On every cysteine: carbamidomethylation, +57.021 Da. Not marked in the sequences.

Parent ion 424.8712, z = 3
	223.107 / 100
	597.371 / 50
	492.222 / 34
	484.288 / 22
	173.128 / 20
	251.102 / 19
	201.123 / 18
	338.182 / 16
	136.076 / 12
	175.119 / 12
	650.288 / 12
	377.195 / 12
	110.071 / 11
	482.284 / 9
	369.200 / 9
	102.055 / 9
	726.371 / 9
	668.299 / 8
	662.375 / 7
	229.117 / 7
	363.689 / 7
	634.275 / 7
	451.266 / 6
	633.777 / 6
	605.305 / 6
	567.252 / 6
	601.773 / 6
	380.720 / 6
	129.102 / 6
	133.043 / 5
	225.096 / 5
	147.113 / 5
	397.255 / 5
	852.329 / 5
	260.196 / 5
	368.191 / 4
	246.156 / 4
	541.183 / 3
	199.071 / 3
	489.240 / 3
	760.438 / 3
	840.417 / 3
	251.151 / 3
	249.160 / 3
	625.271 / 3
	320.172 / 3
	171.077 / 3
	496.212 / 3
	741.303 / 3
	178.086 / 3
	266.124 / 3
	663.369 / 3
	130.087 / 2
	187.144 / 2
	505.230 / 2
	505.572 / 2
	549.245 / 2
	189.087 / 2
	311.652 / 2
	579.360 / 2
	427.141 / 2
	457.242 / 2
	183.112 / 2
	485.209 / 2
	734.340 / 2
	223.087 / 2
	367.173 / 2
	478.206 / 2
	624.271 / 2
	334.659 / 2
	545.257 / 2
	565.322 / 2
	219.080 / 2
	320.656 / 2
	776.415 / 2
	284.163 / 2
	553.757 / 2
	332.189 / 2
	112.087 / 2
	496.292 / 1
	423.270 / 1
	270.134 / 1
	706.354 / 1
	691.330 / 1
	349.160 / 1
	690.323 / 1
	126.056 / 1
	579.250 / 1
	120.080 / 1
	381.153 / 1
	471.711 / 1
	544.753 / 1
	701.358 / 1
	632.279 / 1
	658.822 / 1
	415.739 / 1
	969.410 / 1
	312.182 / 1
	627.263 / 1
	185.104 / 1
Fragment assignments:
| m/z | ion |
|---|---|
| 175.119 | y1 |
| 246.156 | y2 |
| 377.195 | y3 |
| 492.222 | y4 |
| 605.305 | y5 |
| 706.354 | y6 |
| 266.124 | b3 |
| 367.173 | b4 |
| 496.212 | b5 |
| 567.252 | b6 |
| 668.299 | b7 |
| 349.160 | b4-H2O |
| 478.206 | b5-H2O |
| 549.245 | b6-H2O |
| 650.288 | b7-H2O |
| 102.055 | immonium E |
| 110.071 | immonium H |
| 112.087 | immonium R-NH3 |
Best hit: AGHTEATIDMAR
Confidence: 99%
Formula: C51H85N17O19S | Calculated monoisotopic mass: 1271.5928 Da | Cleavages seen: 9 of 11 | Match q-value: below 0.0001 | Neutral mass: 1271.592 Da | Order not fixed by the main ion series: A1-H3
Looks chimeric with: SYLSHIK (2+), giving y1 147.113, b2 251.102, y2 260.196, y3 397.255, y4 484.288, y5 597.371, b6 701.358, y6 760.438

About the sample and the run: Proteins were digested with trypsin. Peptides were fragmented with HCD and the spectra were recorded on Orbitrap Exploris 480.